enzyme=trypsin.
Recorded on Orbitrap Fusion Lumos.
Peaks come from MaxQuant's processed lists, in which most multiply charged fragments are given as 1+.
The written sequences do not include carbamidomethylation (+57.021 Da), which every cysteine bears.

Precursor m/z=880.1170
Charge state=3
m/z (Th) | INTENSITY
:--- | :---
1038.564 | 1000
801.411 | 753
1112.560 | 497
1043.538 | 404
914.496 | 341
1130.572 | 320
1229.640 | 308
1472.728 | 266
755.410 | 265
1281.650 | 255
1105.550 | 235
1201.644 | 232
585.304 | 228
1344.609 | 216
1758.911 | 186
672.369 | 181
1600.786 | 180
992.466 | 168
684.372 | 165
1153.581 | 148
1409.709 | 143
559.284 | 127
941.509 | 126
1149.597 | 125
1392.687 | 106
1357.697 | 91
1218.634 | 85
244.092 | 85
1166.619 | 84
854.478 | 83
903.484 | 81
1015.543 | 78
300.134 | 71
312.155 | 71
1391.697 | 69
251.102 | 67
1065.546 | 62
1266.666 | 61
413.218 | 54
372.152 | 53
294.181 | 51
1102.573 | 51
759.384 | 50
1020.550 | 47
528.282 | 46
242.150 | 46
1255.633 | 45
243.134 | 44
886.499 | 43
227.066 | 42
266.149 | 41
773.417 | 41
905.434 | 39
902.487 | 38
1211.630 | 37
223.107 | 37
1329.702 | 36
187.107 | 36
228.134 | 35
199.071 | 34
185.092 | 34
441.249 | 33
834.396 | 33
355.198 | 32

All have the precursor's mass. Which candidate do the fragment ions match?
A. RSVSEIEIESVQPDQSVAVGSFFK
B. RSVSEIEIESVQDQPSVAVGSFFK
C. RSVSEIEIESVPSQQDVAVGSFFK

Candidate B, RSVSEIEIESVQDQPSVAVGSFFK. Matched ions (b and y): 18 for A, 22 for B and 15 for C.

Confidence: 99%
Assignments: 185.092: int PS; 187.107: int SV; 228.134: int VQ; 243.134: int EI; 244.092: int QD; 294.181: y2; 355.198: int PSVA; 372.152: int QDQ; 413.218: b4-NH3; 441.249: y3; 528.282: y4; 559.284: b5; 585.304: y5; 672.369: b6; 684.372: y6; 755.410: y7; 773.417: a7; 801.411: b7; 854.478: y8; 886.499: a8; 914.496: b8; 941.509: y9; 1015.543: a9; 1020.550: y10-H2O; 1038.564: y10; 1043.538: b9; 1102.573: a10; 1112.560: b10-H2O; 1130.572: b10; 1149.597: y11-NH3; 1166.619: y11; 1201.644: a11; 1211.630: b11-H2O; 1229.640: b11; 1281.650: y12; 1329.702: a12; 1357.697: b12; 1391.697: y13-H2O; 1392.687: y13-NH3; 1409.709: y13; 1472.728: b13; 1600.786: b14